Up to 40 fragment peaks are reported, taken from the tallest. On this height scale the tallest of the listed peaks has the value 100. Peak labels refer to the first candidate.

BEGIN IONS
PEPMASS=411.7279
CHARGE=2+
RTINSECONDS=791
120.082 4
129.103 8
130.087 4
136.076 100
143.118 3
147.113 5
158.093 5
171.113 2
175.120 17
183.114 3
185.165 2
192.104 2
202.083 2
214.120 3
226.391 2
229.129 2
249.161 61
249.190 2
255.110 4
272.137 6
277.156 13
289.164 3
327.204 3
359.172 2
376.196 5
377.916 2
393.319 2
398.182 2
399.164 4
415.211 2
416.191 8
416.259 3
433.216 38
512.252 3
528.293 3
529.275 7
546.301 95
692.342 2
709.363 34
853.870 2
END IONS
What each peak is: 175.120 is y1, 289.164 is y2, 376.196 is y3, 433.216 is y4, 546.301 is y5, 709.363 is y6, 277.156 is b2, 158.093 is y1-NH3, 272.137 is y2-NH3, 359.172 is y3-NH3, 415.211 is y4-H2O, 416.191 is y4-NH3, 528.293 is y5-H2O, 529.275 is y5-NH3, 692.342 is y6-NH3, 249.161 is a2, 143.118 is internal-LG-CO, 171.113 is internal-LG, 202.083 is internal-SN, 136.076 is immonium Y
ID: IYLGSNR
Match confidence: confident, 99%
Runners-up: none close
Error: +2.1 ppm; Intensity explained: 87%; Observed mass: 821.441 Da

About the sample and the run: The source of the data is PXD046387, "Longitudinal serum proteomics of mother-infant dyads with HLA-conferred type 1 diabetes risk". organism=Homo sapiens. Recorded for this sample: material: serum; clinical group: HLA-conferred type 1 diabetes risk; time: time of delivery. The peptides come from proteins digested with trypsin. The peptide ions were fragmented by HCD; the mass spectrometer was Q Exactive HF.